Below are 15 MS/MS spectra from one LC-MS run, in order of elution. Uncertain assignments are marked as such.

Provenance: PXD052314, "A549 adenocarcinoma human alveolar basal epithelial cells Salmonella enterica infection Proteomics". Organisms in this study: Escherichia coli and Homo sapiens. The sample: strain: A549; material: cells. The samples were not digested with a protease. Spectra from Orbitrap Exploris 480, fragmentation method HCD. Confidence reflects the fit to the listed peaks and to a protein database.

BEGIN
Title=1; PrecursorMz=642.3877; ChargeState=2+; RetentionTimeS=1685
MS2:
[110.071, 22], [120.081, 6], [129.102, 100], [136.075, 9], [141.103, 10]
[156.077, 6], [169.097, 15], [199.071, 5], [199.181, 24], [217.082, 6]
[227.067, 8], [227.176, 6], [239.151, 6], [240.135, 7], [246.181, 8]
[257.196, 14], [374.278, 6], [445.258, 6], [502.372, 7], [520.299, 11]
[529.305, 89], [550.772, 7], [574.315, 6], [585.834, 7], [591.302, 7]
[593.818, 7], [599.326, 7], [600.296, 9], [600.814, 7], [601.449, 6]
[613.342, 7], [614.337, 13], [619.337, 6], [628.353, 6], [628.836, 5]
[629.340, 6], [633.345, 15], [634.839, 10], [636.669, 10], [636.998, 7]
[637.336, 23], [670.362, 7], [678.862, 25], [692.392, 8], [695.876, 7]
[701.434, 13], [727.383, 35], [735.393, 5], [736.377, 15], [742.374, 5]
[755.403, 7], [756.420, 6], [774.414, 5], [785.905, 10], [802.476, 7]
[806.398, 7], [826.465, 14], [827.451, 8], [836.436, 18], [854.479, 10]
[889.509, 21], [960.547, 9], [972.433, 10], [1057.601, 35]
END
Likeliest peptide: IIPASTGAAKAVGK, probability 0.90
Elemental formula: C57H102N16O17 | Calculated monoisotopic mass: 1282.7609 Da | Precursor error: -0.0 ppm | Intensity explained: 39%
Labelled peaks: 129.102 [y1-H2O]; 199.181 [a2]; 227.176 [b2]; 445.258 [y10^2]; 520.299 [y12-H2O^2]; 529.305 [y12^2]; 701.434 [y8]; 802.476 [y9]; 889.509 [y10]; 960.547 [y11]; 1057.601 [y12]

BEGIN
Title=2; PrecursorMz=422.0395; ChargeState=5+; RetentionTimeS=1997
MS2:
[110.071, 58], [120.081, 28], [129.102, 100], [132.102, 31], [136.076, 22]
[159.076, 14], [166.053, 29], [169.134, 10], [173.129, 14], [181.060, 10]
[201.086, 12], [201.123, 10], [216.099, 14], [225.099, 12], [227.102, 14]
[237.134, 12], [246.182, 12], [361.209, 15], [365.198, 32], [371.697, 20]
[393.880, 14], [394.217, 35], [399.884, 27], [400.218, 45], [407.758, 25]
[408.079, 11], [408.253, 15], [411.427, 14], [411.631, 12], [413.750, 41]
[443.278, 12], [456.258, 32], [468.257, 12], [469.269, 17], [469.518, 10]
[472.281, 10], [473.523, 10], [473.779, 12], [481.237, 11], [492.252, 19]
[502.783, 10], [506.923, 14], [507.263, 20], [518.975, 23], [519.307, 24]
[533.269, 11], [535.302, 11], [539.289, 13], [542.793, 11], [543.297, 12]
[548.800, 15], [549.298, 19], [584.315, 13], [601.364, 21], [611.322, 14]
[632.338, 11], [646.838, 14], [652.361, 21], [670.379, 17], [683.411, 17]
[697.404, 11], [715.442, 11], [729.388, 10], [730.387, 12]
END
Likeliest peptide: SQKIDRLDGAHAPELTKKV, probability 0.90
Elemental formula: C91H156N28O29 | Calculated monoisotopic mass: 2105.1593 Da | Precursor error: +0.9 ppm | Intensity explained: 17%
Labelled peaks: 110.071 [H immonium]; 216.099 [b2]; 246.182 [y2]; 407.758 [y7^2]; 443.278 [y8^2]; 506.923 [b14^3]; 507.263 [b9^2]; 542.793 [b10^2]; 543.297 [b10^2+i]; 611.322 [b11^2]; 646.838 [b12^2]

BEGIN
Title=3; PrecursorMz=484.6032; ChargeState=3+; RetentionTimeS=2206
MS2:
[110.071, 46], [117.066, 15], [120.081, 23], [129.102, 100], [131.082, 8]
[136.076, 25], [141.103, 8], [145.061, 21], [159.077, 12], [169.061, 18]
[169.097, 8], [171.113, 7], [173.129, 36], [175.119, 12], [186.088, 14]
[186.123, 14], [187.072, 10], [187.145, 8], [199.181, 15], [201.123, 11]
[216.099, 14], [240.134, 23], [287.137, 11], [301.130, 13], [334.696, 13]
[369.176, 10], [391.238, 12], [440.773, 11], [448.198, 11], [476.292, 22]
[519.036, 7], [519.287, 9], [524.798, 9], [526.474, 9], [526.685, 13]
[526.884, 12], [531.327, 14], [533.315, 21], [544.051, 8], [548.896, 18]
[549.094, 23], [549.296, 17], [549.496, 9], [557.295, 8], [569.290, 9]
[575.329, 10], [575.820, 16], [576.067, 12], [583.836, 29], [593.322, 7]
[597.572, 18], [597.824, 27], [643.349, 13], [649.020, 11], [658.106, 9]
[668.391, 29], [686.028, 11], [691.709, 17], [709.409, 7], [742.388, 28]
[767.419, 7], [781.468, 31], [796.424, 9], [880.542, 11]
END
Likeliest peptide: EGVTNAVLHEVKR, probability 0.99
Elemental formula: C62H106N20O20 | Calculated monoisotopic mass: 1450.7892 Da | Precursor error: -1.0 ppm | Intensity explained: 32%
Labelled peaks: 110.071 [H immonium]; 159.077 [a2]; 169.061 [b2-H2O]; 175.119 [y1]; 187.072 [b2]; 287.137 [int(TNA)]; 334.696 [y5^2]; 369.176 [b4-H2O]; 391.238 [y6^2]; 440.773 [y7^2]; 476.292 [y8^2]; 524.798 [y9-NH3^2]; 531.327 [y4]; 533.315 [y9^2]; 575.329 [y10-NH3^2]; 583.836 [y10^2]; 668.391 [y5]; 781.468 [y6]; 880.542 [y7]

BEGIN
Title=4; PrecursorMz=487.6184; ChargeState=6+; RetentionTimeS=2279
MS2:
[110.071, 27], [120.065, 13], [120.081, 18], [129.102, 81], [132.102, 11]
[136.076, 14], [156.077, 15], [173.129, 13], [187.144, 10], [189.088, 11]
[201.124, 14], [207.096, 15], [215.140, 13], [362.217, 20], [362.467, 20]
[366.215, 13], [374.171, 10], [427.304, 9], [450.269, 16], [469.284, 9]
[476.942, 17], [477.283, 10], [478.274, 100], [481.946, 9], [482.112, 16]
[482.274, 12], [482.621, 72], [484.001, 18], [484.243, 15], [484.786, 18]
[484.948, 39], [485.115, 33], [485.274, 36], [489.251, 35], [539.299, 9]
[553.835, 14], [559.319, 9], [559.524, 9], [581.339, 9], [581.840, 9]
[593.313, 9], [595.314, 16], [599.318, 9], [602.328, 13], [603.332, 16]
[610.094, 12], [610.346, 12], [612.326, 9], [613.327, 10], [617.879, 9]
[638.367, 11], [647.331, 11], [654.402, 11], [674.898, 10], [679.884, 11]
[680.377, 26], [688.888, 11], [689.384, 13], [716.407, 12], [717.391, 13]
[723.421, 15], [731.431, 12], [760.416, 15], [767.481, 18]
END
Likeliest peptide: KNKLDFLRPYTVPNKKGTRLGRYR, probability 0.90
Elemental formula: C132H218N42O33 | Calculated monoisotopic mass: 2919.6671 Da | Precursor error: -0.1 ppm | Intensity explained: 30%
Labelled peaks: 120.081 [F immonium]; 136.076 [Y immonium]; 450.269 [y11^3]; 482.621 [y12^3]; 484.786 [parent-NH3^6]; 484.948 [parent-NH3^6+i]; 485.115 [parent-NH3^6+2i]; 553.835 [y9^2]; 581.339 [b5-H2O]; 617.879 [y10^2]; 638.367 [b10^2]; 674.898 [y11^2]; 679.884 [b11-H2O^2]; 680.377 [b11-NH3^2]; 688.888 [b11^2]; 689.384 [b11^2+i]; 723.421 [y12^2]

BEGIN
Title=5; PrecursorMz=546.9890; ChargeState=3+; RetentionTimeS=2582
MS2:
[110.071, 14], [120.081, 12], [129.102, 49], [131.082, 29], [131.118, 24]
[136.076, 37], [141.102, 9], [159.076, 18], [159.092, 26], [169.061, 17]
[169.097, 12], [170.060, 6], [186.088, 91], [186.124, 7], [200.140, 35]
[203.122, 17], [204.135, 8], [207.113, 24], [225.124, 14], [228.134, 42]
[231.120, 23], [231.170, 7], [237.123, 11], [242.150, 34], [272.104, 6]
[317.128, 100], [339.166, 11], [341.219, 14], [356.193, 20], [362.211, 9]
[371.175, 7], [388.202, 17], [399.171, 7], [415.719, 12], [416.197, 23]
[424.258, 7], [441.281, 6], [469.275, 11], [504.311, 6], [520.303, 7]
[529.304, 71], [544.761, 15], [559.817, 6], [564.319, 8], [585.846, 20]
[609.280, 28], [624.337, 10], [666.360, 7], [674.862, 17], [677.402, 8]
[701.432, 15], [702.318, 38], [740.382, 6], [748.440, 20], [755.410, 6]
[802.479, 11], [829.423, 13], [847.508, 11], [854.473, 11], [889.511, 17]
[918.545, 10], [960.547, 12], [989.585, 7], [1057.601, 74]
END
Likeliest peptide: LQNIIPASTGAAKAVGK, probability 0.99
Elemental formula: C72H127N21O22 | Calculated monoisotopic mass: 1637.9465 Da | Precursor error: -0.8 ppm | Intensity explained: 35%
Labelled peaks: 129.102 [y1-H2O]; 186.124 [y2-H2O]; 204.135 [y2]; 225.124 [b2-NH3]; 228.134 [int(AVG)]; 242.150 [b2]; 339.166 [b3-NH3]; 341.219 [int(NII)]; 356.193 [b3]; 441.281 [a4]; 469.275 [b4]; 520.303 [y12-H2O^2]; 529.304 [y12^2]; 585.846 [y13^2]; 701.432 [y8]; 802.479 [y9]; 889.511 [y10]; 960.547 [y11]; 1057.601 [y12]

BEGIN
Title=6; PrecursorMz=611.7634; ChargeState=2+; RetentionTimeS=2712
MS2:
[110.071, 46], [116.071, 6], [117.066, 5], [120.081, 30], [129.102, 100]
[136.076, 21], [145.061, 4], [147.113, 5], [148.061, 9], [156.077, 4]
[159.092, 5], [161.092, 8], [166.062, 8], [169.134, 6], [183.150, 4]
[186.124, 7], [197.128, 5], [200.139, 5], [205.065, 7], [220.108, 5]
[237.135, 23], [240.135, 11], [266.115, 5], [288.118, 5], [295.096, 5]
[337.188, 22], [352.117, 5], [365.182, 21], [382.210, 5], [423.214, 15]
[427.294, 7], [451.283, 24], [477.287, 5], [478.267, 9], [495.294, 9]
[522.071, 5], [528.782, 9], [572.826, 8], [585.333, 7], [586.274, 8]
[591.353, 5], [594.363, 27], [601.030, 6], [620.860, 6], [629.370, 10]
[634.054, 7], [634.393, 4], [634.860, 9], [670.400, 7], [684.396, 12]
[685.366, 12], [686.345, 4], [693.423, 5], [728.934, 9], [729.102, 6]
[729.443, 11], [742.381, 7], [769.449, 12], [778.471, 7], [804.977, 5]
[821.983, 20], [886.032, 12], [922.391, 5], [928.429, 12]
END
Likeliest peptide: VHWYVGEGM[Oxidation]E, probability 0.99
Elemental formula: C55H75N13O17S | Calculated monoisotopic mass: 1221.5125 Da | Precursor error: -0.2 ppm | Intensity explained: 22%
Labelled peaks: 110.071 [H immonium]; 136.076 [Y immonium]; 148.061 [y1]; 159.092 [W immonium]; 237.135 [b2]; 288.118 [y3-CH4SO]; 295.096 [y2]; 352.117 [y3]; 423.214 [b3]; 586.274 [b4]; 922.391 [y8-CH4SO]; 928.429 [b8]

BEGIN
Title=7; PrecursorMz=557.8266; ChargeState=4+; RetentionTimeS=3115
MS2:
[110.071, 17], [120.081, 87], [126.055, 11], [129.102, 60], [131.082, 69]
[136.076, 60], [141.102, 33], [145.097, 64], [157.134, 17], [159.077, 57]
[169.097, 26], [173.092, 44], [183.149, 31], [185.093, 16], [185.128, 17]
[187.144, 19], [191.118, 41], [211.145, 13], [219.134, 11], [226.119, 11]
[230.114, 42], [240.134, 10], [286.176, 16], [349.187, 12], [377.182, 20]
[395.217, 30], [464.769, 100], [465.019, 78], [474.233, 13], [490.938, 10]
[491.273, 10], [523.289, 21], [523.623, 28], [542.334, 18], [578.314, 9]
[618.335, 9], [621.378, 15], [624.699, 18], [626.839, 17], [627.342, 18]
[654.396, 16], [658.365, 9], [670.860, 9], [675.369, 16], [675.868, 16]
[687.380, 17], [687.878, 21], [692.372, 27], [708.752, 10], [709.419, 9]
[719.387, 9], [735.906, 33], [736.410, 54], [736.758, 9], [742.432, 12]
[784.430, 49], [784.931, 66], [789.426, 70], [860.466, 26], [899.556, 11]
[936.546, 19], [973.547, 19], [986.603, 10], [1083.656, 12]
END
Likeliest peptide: TALAPSTMKIKIIAPPERKY, probability 0.90
Elemental formula: C102H174N26O27S | Calculated monoisotopic mass: 2227.2762 Da | Precursor error: +0.5 ppm | Intensity explained: 24%
Labelled peaks: 136.076 [Y immonium]; 145.097 [a2]; 173.092 [b2]; 286.176 [b3]; 395.217 [y6^2]; 523.289 [b6-H2O]; 624.699 [y16^3]; 658.365 [int(PSTMKI)]; 692.372 [y5]; 789.426 [y6]; 860.466 [y7]; 936.546 [y16^2]; 973.547 [y8]

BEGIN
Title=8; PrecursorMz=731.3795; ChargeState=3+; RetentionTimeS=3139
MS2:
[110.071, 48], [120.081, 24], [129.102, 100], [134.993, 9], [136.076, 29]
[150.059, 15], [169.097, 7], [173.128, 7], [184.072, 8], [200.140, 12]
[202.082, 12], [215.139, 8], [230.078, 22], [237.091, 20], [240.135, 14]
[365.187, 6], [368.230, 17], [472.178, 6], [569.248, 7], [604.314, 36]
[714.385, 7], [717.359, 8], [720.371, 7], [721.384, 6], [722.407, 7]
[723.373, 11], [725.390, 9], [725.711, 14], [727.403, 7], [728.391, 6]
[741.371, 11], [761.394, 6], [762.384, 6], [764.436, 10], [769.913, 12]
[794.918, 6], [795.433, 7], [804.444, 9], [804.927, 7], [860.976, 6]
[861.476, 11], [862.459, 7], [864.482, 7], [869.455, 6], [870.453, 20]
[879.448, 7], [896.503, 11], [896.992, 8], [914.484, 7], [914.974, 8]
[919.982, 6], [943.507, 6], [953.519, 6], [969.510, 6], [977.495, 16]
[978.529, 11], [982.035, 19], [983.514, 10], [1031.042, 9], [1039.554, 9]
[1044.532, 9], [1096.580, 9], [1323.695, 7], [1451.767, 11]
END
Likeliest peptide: NDGNAILREIQVQHPAAKSM, probability 0.99
Elemental formula: C92H154N30O30S | Calculated monoisotopic mass: 2191.1168 Da | Precursor error: -0.1 ppm | Intensity explained: 54%
Labelled peaks: 110.071 [H immonium]; 150.059 [y1]; 169.097 [int(PA)]; 200.140 [int(AK)]; 202.082 [a2]; 230.078 [b2]; 237.091 [y2]; 240.135 [int(PAA)]; 365.187 [y3]; 368.230 [int(PAAK)]; 472.178 [b5]; 604.314 [y6]; 723.373 [y7-H2O]; 725.390 [parent-H2O^3]; 725.711 [parent-NH3^3]; 741.371 [y7]; 794.918 [b14^2]; 795.433 [y14-H2O^2]; 804.444 [y14^2]; 860.976 [y15^2]; 861.476 [y15^2+i]; 870.453 [b16-NH3^2]; 896.503 [y16^2]; 914.484 [b17^2]; 953.519 [y17^2]; 969.510 [b18-H2O^2]; 978.529 [b18^2]; 982.035 [y18^2]; 1031.042 [y19-NH3^2]; 1039.554 [y19^2]; 1096.580 [b10]; 1323.695 [b12]; 1451.767 [b13]

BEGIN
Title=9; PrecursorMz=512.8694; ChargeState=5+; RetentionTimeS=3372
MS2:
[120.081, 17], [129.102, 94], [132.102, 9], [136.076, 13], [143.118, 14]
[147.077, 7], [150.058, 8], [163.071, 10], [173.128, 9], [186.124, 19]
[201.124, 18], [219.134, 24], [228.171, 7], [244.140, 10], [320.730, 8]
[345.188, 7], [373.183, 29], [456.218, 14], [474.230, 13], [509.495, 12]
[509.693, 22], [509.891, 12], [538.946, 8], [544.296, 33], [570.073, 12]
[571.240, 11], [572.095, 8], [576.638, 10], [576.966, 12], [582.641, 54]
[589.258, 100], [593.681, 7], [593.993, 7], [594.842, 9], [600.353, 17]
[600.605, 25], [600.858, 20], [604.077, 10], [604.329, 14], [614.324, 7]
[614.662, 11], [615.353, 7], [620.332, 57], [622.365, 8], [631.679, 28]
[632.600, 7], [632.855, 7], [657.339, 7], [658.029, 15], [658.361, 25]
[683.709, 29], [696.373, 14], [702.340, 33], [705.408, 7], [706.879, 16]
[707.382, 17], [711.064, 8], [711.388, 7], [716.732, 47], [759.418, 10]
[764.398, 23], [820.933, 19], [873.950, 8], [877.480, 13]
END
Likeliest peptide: RSETDLLDIRSEYKRMYGKSL, probability 0.90
Elemental formula: C110H182N32O36S | Calculated monoisotopic mass: 2559.3115 Da | Precursor error: -0.4 ppm | Intensity explained: 40%
Labelled peaks: 132.102 [y1]; 136.076 [Y immonium]; 201.124 [y2-H2O]; 219.134 [y2]; 244.140 [b2]; 345.188 [a3]; 373.183 [b3]; 456.218 [b4-H2O]; 474.230 [b4]; 544.296 [y13^3]; 582.641 [y14^3]; 589.258 [b5]; 620.332 [y15^3]; 658.029 [y16^3]; 658.361 [y16^3+i]; 696.373 [y17^3]; 702.340 [b6]

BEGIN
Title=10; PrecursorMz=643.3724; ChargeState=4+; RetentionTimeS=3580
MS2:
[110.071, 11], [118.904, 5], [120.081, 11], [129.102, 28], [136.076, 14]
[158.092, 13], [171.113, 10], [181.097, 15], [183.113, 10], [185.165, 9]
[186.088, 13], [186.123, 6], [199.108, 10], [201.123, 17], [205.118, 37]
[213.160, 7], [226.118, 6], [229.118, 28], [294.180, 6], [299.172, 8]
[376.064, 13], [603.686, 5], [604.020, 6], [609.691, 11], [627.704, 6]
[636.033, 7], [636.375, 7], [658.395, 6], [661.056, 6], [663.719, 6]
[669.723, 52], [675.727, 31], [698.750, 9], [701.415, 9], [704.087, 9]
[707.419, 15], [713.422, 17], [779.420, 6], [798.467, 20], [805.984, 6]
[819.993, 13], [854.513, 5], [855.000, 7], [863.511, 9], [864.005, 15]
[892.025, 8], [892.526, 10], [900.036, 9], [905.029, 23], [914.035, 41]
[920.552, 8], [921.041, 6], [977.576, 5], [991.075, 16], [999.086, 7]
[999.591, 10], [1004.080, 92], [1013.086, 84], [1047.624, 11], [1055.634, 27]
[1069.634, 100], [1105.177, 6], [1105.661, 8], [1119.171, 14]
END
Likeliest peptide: NALIVRYTRKVPQVSTPTLVEVS, probability 0.90
Elemental formula: C115H196N32O34 | Calculated monoisotopic mass: 2569.4592 Da | Precursor error: +0.5 ppm | Intensity explained: 62%
Labelled peaks: 136.076 [Y immonium]; 158.092 [a2]; 171.113 [int(TP-CO)]; 181.097 [int(TP-H2O)]; 185.165 [int(IV-CO)]; 186.088 [b2]; 199.108 [int(TP)]; 201.123 [int(VE-CO)]; 205.118 [y2]; 213.160 [int(IV)]; 226.118 [int(PQ)]; 229.118 [int(VE)]; 299.172 [b3]; 609.691 [b16^3]; 675.727 [b18^3]; 713.422 [b19^3]; 819.993 [b14^2]; 854.513 [b15-H2O^2]; 855.000 [b15-NH3^2]; 863.511 [b15^2]; 864.005 [b15^2+i]; 905.029 [b16-H2O^2]; 914.035 [b16^2]; 1004.080 [b18-H2O^2]; 1013.086 [b18^2]; 1069.634 [b19^2]; 1119.171 [b20^2]

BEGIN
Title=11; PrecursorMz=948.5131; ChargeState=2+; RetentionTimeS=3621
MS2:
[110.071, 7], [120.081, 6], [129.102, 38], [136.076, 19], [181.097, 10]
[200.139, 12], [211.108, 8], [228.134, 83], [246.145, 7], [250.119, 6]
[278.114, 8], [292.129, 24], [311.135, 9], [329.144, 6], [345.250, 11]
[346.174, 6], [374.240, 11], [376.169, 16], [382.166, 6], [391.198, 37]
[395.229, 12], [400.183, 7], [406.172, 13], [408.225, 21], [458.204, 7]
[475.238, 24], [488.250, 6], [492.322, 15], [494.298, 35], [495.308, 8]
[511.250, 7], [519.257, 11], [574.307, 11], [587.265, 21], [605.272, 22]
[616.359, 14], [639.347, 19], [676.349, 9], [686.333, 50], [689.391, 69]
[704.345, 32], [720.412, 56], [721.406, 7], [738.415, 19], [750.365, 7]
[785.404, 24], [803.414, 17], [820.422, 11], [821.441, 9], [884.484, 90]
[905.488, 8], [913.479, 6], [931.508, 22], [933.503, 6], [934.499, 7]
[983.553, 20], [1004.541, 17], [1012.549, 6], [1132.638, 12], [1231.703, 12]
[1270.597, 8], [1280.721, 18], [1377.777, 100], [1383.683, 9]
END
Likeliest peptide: INYQPPTVVPGGDLAKVQ, probability 0.90
Elemental formula: C86H138N22O26 | Calculated monoisotopic mass: 1895.0153 Da | Precursor error: -1.9 ppm | Intensity explained: 49%
Labelled peaks: 136.076 [Y immonium]; 200.139 [a2]; 211.108 [b2-NH3]; 228.134 [b2]; 246.145 [y2]; 250.119 [int(NY-CO)]; 278.114 [int(NY)]; 292.129 [int(YQ)]; 374.240 [y3]; 391.198 [b3]; 395.229 [int(PPTV)]; 406.172 [int(NYQ)]; 494.298 [int(PPTVV)]; 511.250 [int(PGGDLA)]; 519.257 [b4]; 689.391 [y14^2]; 884.484 [y9]; 913.479 [b8]; 983.553 [y10]; 1012.549 [b9]; 1280.721 [y13]; 1377.777 [y14]

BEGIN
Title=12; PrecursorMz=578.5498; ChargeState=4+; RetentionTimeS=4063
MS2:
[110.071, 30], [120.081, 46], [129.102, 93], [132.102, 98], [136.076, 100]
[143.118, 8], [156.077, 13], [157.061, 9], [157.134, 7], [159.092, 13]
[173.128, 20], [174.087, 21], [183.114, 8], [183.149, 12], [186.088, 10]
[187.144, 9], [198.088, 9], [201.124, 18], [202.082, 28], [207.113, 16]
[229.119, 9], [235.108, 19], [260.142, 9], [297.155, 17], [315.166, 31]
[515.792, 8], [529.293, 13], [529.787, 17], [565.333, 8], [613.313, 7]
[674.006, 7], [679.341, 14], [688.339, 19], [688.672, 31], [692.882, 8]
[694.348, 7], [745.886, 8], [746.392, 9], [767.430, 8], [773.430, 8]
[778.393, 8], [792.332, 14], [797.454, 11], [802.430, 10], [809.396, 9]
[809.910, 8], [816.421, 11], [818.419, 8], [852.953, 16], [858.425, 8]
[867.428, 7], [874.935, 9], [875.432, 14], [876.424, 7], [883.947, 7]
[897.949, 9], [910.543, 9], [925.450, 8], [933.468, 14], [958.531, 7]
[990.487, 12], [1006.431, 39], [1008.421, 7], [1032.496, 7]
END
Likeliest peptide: NSIMKCDVDIRKDLYANTVL, probability 0.99
Elemental formula: C99H167N27O32S2 | Calculated monoisotopic mass: 2310.1712 Da | Precursor error: -0.5 ppm | Intensity explained: 38%
Labelled peaks: 132.102 [y1]; 136.076 [Y immonium]; 174.087 [a2]; 202.082 [b2]; 297.155 [b3-H2O]; 315.166 [b3]; 694.348 [b18^3]; 792.332 [b7]; 816.421 [b14^2]; 897.949 [b15^2]; 933.468 [b16^2]; 990.487 [b17^2]; 1006.431 [b9]; 1032.496 [b18-NH3^2]

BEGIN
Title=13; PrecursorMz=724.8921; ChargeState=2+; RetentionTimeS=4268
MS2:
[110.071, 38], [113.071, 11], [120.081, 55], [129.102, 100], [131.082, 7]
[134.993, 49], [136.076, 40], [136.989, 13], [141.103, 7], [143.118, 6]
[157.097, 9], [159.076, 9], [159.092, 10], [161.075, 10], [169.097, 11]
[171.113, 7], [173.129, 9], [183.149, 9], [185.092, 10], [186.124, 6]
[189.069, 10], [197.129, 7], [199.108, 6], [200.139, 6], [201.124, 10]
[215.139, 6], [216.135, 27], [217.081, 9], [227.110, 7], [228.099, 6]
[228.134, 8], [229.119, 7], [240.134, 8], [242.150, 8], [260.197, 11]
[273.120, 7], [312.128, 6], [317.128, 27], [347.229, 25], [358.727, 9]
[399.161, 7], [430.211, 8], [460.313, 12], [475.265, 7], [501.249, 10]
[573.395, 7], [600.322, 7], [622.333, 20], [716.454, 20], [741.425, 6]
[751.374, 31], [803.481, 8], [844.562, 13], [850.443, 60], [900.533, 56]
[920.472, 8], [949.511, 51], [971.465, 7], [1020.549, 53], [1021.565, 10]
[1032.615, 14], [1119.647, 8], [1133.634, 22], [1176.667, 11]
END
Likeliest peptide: GGGTGSGMGTLLISKI, probability 0.45 or GGGTGSGMGTLLLSKI, probability 0.45
Mass alone cannot separate the I and L versions.
Labelled peaks, taking the likeliest candidate: 260.197 [y2]; 273.120 [b4]; 312.128 [b5-H2O]; 347.229 [y3]; 399.161 [b6-H2O]; 460.313 [y4]; 573.395 [y5]; 971.465 [b12-H2O]; 1032.615 [y10]; 1119.647 [y11]; 1176.667 [y12]

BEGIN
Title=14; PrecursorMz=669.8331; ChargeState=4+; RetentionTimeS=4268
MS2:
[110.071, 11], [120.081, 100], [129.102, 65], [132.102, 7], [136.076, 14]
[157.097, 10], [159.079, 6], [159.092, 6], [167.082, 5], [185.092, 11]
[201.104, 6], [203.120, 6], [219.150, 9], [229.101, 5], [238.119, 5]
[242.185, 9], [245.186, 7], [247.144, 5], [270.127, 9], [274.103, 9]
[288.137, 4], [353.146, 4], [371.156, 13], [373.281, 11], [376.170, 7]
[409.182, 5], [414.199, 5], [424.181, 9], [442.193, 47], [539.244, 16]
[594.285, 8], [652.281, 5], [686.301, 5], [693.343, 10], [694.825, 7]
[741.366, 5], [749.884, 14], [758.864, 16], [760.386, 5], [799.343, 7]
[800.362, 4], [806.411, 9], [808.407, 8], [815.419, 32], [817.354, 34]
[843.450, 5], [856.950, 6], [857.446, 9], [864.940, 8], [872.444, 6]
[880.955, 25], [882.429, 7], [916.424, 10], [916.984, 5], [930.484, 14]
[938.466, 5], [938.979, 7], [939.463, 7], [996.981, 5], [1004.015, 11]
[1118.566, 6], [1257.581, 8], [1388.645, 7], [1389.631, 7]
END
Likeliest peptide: PSADAPMFVMGVNHEKYDNSLKII, probability 0.90
Elemental formula: C119H186N30O36S2 | Calculated monoisotopic mass: 2675.3087 Da | Precursor error: -2.0 ppm | Intensity explained: 59%
Labelled peaks: 110.071 [H immonium]; 120.081 [F immonium]; 132.102 [y1]; 136.076 [Y immonium]; 157.097 [a2]; 167.082 [b2-H2O]; 185.092 [b2]; 201.104 [int(PM-CO)]; 219.150 [int(FV-CO)]; 229.101 [int(PM)]; 238.119 [b3-H2O]; 242.185 [int(LK)]; 245.186 [y2]; 247.144 [int(FV)]; 274.103 [int(SAD)]; 288.137 [int(VMG)]; 353.146 [b4-H2O]; 371.156 [b4]; 373.281 [y3]; 376.170 [int(PMF)]; 414.199 [a5]; 424.181 [b5-H2O]; 442.193 [b5]; 539.244 [b6]; 652.281 [b7-H2O]; 799.343 [b8-H2O]; 817.354 [b8]; 872.444 [y15-NH3^2]; 880.955 [y15^2]; 916.424 [b9]; 930.484 [y16^2]; 1004.015 [y17^2]

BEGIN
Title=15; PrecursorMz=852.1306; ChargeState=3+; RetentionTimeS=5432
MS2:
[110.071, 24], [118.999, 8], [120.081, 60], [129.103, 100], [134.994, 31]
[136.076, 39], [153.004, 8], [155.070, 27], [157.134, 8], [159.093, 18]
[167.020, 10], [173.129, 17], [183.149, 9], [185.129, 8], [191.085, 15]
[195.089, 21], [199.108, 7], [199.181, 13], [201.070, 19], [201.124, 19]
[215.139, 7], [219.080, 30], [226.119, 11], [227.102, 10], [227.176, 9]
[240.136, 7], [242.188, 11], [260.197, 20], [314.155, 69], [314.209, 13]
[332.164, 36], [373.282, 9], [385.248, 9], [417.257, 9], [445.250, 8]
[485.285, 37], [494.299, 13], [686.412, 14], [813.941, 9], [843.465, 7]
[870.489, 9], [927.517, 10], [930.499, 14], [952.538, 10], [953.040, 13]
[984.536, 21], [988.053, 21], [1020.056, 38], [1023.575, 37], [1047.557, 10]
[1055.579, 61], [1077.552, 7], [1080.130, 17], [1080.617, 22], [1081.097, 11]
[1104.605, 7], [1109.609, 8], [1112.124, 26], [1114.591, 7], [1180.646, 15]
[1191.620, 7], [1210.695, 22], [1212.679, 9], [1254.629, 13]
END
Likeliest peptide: MSLLAANNLLAGLRGEPM[Oxidation]PSELKL, probability 0.99
Elemental formula: C111H192N30O34S2 | Calculated monoisotopic mass: 2553.3659 Da | Precursor error: +1.6 ppm | Intensity explained: 44%
Labelled peaks: 191.085 [a2]; 201.070 [b2-H2O]; 219.080 [b2]; 242.188 [y2-H2O]; 260.197 [y2]; 314.155 [b3-H2O]; 314.209 [int(SLL)]; 332.164 [b3]; 373.282 [y3]; 385.248 [int(SLLA)]; 417.257 [a4]; 445.250 [b4]; 686.412 [y6]; 813.941 [y15^2]; 870.489 [y16^2]; 927.517 [y17^2]; 930.499 [y8]; 952.538 [y18-CH4SO^2]; 953.040 [y18-CH4SO^2+i]; 984.536 [y18^2]; 988.053 [y19-CH4SO^2]; 1020.056 [y19^2]; 1023.575 [b10-H2O]; 1055.579 [y20^2]; 1112.124 [y21^2]